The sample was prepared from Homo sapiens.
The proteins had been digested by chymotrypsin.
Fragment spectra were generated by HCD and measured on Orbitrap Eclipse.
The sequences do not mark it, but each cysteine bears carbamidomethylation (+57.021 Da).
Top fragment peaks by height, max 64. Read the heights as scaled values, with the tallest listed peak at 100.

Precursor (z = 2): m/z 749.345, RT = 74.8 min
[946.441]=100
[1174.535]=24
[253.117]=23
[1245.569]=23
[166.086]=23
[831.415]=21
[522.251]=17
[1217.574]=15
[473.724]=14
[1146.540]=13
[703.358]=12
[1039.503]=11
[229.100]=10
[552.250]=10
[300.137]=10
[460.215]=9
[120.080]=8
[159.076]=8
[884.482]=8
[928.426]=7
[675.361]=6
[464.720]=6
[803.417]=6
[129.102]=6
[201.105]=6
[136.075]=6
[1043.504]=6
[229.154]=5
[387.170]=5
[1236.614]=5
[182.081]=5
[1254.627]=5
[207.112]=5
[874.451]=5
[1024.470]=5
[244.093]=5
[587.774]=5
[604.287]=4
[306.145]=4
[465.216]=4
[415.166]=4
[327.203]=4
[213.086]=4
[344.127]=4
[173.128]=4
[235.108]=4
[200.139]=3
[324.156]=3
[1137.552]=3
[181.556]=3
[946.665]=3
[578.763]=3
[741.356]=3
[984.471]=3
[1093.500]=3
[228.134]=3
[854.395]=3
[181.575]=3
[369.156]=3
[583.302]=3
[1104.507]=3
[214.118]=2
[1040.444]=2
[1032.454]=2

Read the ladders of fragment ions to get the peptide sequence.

The precursor is at m/z 749.345, its charge is 2+, and its neutral mass is 1496.675 Da.

With water plus a proton (19.018) as the starting point, the y ladder from the C-terminus reads:
y1 166.086: +147.068 = F
y2 253.117: +87.031 = S
y3 324.156: +71.039 = A
y5 552.250: +228.094 = possibly D + L/I, or E + V, or M + P, or N + N (order not shown)
The gap from the last y ion to the whole peptide (MH+) is 945.43, which corresponds to residues left unassigned

b ions read from the N-terminal end; the starting point is a proton (1.007):
b(n) 604.287: +603.280 = residues left unassigned
b(n) 703.358: +99.071 = V
b(n) 831.415: +128.057 = Q
b(n) 946.441: +115.026 = D
b(n) 1043.504: +97.063 = P
b(n) 1174.535: +131.031 = M
b(n) 1245.569: +71.034 = A
From the final b ion to the full peptide (MH+, water subtracted): 234.10 = possibly A + Y, or F + S, or H + P (order not shown)

What the steps support is [gap 603.280]VQDPMASF; they leave the rest open.

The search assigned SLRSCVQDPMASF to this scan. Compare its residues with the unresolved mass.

The gap of 603.280 is SLRSC(+57.02), calculated 603.280.
The whole peptide comes to 1496.675 Da, against 1496.675 measured.

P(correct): 0.99
Fragment annotation:
  120.08 imm(F)
  159.08 internal AS
  166.09 y1
  173.13 a2
  200.14 internal VQ-CO
  201.11 internal PM-CO
  213.09 internal DP
  228.13 internal VQ
  229.10 internal PM
  235.11 y2-H2O
  244.09 internal QD
  253.12 y2
  300.14 internal PMA
  306.15 y3-H2O
  324.16 y3
  344.13 internal DPM
  387.17 internal PMAS
  415.17 internal DPMA
  464.72 b8-H2O²⁺
  465.22 b8-NH3²⁺
  473.72 b8²⁺
  522.25 b9²⁺
  552.25 y5
  578.76 b10-H2O²⁺
  587.77 b10²⁺
  604.29 b5
  675.36 a6
  703.36 b6
  803.42 a7
  831.42 b7
  928.43 b8-H2O
  946.44 b8
  1043.50 b9
  1146.54 a10
  1174.54 b10
  1217.57 a11
  1245.57 b11